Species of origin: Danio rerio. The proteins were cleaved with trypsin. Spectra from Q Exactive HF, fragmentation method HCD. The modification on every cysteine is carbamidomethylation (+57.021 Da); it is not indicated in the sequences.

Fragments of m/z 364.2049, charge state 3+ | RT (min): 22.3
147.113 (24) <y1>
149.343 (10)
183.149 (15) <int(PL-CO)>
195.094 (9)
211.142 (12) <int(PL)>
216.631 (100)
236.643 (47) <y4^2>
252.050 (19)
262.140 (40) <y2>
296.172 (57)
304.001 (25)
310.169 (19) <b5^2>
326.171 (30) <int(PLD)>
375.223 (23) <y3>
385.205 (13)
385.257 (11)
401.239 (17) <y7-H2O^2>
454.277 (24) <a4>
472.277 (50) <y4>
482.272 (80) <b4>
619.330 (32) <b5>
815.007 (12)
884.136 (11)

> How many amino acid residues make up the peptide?
A total of 9 residues.

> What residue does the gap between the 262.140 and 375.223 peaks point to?
The distance between the peaks is 113.083, which fits the residue mass of leucine or isoleucine (L/I), 113.084.

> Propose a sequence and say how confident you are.
1) DRPLHPLDK (confidence 99%)